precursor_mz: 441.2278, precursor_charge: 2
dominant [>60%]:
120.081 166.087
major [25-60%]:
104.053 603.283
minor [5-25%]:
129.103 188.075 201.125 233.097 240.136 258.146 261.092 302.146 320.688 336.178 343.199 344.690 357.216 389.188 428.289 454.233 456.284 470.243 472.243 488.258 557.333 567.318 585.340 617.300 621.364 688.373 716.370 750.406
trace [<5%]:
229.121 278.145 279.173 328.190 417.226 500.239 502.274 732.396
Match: MEKVDIF
Match confidence: high, 99%
Formula: C40H64N8O12S
Calculated monoisotopic mass: 880.4364 Da
Precursor mass error: +5.2 ppm
Explained intensity: 81%
Protein match: Stage IV sporulation protein A (SAMN02745219_02031, A0A1M6HIP2)
Position in protein: 1-7
Measured neutral mass: 880.441 Da
Specificity: one end was not made by the enzyme
Order not fixed by the main ion series: none
Fragment matches: {"y1": 166.087, "y2": 279.173, "y5": 621.364, "y6": 750.406, "b2": 261.092, "b3": 389.188, "b4": 488.258, "b5": 603.283, "b5²⁺": 302.146, "b6": 716.370, "y6-H2O": 732.396, "b4-H2O": 470.243, "a2": 233.097, "a6": 688.373, "int. DI-CO": 201.125, "int. DI": 229.121, "int. EK-H2O": 240.136, "int. EK": 258.146, "int. VDI": 328.190, "int. KVD": 343.199, "int. EKV": 357.216, "int. KVDI": 456.284, "int. EKVD": 472.243, "immonium M": 104.053, "immonium F": 120.081}

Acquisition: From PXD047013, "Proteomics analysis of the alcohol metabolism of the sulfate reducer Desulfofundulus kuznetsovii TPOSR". Taxon: Desulfofundulus sp. TPOSR. Conditions of this sample: strain: TPOSR (DSM 110707); genome: GCF_011393055.1; material: cells; time: mid-exponential phase. Enzyme used for proteolysis: trypsin. How were the spectra acquired? On Orbitrap Exploris 480, using HCD.